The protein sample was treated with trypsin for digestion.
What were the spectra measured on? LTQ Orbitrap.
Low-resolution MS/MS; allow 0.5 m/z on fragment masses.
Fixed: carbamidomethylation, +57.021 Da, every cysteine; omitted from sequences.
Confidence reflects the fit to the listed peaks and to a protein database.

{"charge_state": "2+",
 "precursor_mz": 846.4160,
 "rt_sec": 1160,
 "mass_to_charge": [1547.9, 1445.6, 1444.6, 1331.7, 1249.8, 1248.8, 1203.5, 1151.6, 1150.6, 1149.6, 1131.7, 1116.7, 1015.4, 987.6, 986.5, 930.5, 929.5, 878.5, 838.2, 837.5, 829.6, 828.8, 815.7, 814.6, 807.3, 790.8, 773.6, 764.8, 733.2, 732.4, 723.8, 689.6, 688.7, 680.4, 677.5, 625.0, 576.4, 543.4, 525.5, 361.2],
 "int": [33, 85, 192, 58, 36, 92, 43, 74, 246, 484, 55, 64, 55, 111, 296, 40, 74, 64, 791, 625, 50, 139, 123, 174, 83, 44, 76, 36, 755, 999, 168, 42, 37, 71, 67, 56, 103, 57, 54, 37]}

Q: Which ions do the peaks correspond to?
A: y3 361.2, y5 576.4, y6 677.5, y7 814.6, y8 929.5, y9 986.5, y10 1149.6, y11 1248.8, y11²⁺ 625.0, y13²⁺ 732.4, b5 543.4, b8 878.5, b9 1015.4, b10 1116.7, b11 1203.5, b12 1331.7, b13 1444.6, b14²⁺ 773.6, y10-H2O 1131.7, y13-H2O²⁺ 723.8, b5-H2O 525.5, parent-H2O²⁺ 837.5, y8 isotope 930.5, y9 isotope 987.6, y10 isotope 1150.6, y11 isotope 1249.8, b13 isotope 1445.6

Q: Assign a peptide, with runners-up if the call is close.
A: LDSQVYGDHTSQITK
Probability: 0.99

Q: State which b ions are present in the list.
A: b5, b8, b9, b10, b11, b12, b13 and b14.

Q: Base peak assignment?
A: m/z 732.4 is labelled y13²⁺, which refers to the last 13 residues (SQVYGDHTSQITK), charge 2+.

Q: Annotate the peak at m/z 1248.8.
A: m/z 1248.8: y11, the last 11 residues (VYGDHTSQITK), charge 1+.